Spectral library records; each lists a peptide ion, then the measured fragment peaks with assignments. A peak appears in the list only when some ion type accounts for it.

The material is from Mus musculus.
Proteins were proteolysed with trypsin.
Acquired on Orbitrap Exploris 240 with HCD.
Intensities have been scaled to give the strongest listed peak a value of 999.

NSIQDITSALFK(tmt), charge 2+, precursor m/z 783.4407
120.081	170	immonium F
173.128	67	int. SI-CO
174.087	173	a2
183.112	78	int. SI-H2O
184.071	150	b2-H2O
201.123	115	int. SI
202.082	410	b2
230.170	498	tag ion
242.150	98	int. IQ
244.092	274	int. QD
297.155	316	b3-H2O
298.140	103	b3-NH3
315.166	354	b3
357.176	349	int. IQD
376.275	771	y1
523.343	870	y2
558.251	128	b5
636.427	519	y3
707.464	363	y4
794.496	591	y5
895.544	999	y6
1008.628	214	y7
1123.654	274	y8
1234.691	93	y9-NH3
1251.713	152	y9
Est. probability: 99%

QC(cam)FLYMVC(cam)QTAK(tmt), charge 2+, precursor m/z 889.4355
120.081	605	immonium F
133.043	113	immonium C(cam)
136.076	246	immonium Y
230.170	648	tag ion
261.101	93	a2
271.086	231	b2-H2O
272.070	506	b2-NH3
289.096	559	b2
308.106	147	int. C(cam)F
376.275	622	y1
391.143	157	int. MVC(cam)
418.154	280	b3-H2O
419.138	817	b3-NH3
421.190	178	int. C(cam)FL
424.223	101	int. FLY
436.164	426	b3
447.312	434	y2
531.238	207	b4-H2O
532.220	329	b4-NH3
548.360	570	y3
549.248	110	b4
659.391	117	y4-NH3
676.418	310	y4
694.300	95	b5-H2O
836.449	999	y5
935.517	630	y6
1066.557	573	y7
1229.621	416	y8
1342.706	108	y9
Est. probability: 99%

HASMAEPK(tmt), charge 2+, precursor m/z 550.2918
110.071	999	immonium H
181.108	484	a2
209.103	806	b2
230.170	243	tag ion
278.125	37	b3-H2O
296.135	100	b3
376.276	139	y1
427.175	36	b4
473.328	963	y2
498.212	44	b5
584.361	104	y3-H2O
602.371	91	y3
627.256	41	b6
673.407	143	y4
804.448	92	y5
873.471	52	y6-H2O
891.480	326	y6
962.517	128	y7
Est. probability: 99%

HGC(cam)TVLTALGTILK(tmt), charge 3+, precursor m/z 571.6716
110.071	454	immonium H
159.076	106	int. GT
195.087	240	b2
269.116	104	b5-H2O++
278.121	180	b5++
376.181	726	b7-H2O++
385.186	279	b7++
411.700	499	b8-H2O++
438.154	204	b4-H2O
456.166	254	b4
527.238	183	a5
537.223	310	b5-H2O
555.234	999	b5
602.450	621	y3
668.318	658	b6
703.497	328	y4
742.508	526	y5-H2O
751.355	792	b7-H2O
760.518	777	y5
769.366	313	b7
812.405	145	a8
822.391	490	b8-H2O
840.402	799	b8
855.594	132	y6-H2O
1010.509	135	b10
1093.544	225	b11-H2O
Est. probability: 99%

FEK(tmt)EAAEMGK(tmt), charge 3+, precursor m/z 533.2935
115.086	51	int. AA-CO
120.081	999	immonium F
143.081	69	int. AA
173.092	141	int. EA-CO
201.087	145	int. EA
230.170	546	tag ion
249.123	234	a2
277.118	148	b2
317.692	167	b3++
376.275	144	y1
433.297	833	y2
469.297	65	int. EK(tmt)-H2O
487.307	370	int. EK(tmt)
558.345	145	int. K(tmt)EA
564.338	634	y3
616.350	125	int. EK(tmt)E
629.382	68	int. K(tmt)EAA
634.376	170	b3
661.382	111	y8++
675.369	112	y4-H2O
687.387	101	int. EK(tmt)EA
693.380	353	y4
735.422	62	a4
763.417	151	b4
764.418	400	y5
806.462	63	a5
834.454	114	b5
905.492	55	b6
Est. probability: 99%

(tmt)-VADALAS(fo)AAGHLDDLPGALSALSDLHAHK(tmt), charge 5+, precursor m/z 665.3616
110.071	256	immonium H
155.081	187	int. PG
226.118	169	int. PGA
230.170	88	tag ion
361.219	171	y4++
376.276	228	y1
417.761	155	y5++
513.335	466	y2
515.304	230	b3
518.790	266	y7++
575.333	311	y8++
584.372	416	y3
586.340	380	b4
610.851	276	y9++
611.324	214	b11++
645.362	94	y10-H2O++
654.367	818	y10++
667.867	86	b12++
699.424	271	b5
710.909	165	y11++
721.431	208	y4
725.380	122	b13++
770.461	141	b6
774.939	141	y13++
782.894	999	b14++
823.465	93	y14++
839.436	625	b15++
885.489	173	b7
916.472	253	b17++
951.991	151	b18++
956.525	94	b8
1036.575	105	y7
1084.583	101	b10
Est. probability: 90%